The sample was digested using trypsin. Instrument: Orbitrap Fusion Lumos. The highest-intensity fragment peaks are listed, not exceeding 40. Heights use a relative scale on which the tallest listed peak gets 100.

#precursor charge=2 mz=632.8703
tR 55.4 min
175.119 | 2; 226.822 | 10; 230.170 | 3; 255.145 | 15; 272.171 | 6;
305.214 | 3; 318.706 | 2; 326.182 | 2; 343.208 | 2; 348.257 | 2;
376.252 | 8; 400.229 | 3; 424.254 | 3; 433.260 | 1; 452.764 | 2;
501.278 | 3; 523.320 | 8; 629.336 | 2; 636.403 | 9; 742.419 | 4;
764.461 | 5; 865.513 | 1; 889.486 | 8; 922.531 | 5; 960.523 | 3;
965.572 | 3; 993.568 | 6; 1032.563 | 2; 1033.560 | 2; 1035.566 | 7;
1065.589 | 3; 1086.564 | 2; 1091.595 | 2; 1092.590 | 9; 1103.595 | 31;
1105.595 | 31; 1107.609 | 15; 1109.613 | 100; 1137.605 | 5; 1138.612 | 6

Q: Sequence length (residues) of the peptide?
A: It contains 9 residues.

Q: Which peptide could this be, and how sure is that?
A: (+304.21)-AFLQTGAPR 0.99

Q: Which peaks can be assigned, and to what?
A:
ion	m/z
y1	175.119
y2-NH3	255.145
y2	272.171
tag ion	305.214
y3-NH3	326.182
y3	343.208
a1	348.257
b1	376.252
y4	400.229
y5	501.278
b2	523.320
y6	629.336
b3	636.403
y7	742.419
b4	764.461
b5	865.513
y8	889.486
b6	922.531
a7	965.572
b7	993.568

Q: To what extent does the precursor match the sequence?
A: Referenced to the computed m/z of 632.8703, the error is 0.0 ppm.

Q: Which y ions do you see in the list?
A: y1, y2, y3, y4, y5, y6, y7 and y8.

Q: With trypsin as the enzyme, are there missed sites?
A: None were missed.